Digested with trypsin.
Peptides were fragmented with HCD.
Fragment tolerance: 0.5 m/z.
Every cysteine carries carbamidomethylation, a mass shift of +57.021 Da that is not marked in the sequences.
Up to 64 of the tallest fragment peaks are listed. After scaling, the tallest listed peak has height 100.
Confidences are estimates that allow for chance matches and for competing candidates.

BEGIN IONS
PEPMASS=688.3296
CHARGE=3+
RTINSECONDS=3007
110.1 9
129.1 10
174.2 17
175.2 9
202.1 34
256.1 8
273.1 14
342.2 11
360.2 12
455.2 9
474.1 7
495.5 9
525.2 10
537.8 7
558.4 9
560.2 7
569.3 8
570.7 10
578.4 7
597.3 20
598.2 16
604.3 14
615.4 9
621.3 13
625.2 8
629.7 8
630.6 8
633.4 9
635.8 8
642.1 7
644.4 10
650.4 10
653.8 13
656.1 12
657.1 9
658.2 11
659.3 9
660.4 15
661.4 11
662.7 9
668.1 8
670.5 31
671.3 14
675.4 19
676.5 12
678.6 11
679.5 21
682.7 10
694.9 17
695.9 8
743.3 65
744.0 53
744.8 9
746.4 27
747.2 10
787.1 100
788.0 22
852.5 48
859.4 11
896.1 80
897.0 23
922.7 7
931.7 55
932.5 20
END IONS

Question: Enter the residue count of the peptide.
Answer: Peptide length = 21 residues.

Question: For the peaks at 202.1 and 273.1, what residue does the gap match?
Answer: The residue matching the gap of 71.0 is alanine (A), residue mass 71.0.

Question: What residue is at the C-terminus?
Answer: Arginine, symbol R.

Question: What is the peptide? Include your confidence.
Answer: NSASMSPGHPTHLAAAASAER
Chance of being right: 99%

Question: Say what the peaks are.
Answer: {"y16++": 787.1, "y18++": 896.1, "y15++": 743.3, "y19++": 931.7, "y17++": 852.5, "b2": 202.1, "y8": 746.4, "y7": 675.4, "y14++ or b14++": 694.9, "a2": 174.2, "y6": 604.3, "b3": 273.1, "b4": 360.2, "y9": 859.4, "y8 M+1": 747.2, "b11-H2O++ or y16+++": 525.2, "b13-H2O++ or y20+++": 650.4, "imm(H)": 110.1, "b3-NH3": 256.1, "b6-H2O": 560.2, "b6": 578.4, "y19-H2O++": 922.7}

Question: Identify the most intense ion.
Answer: m/z 787.1, ion y16++, the last 16 residues (SPGHPTHLAAAASAER), charge 2+.

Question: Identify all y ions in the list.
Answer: y6, y7, y8, y9, y15, y16, y17, y18 and y19.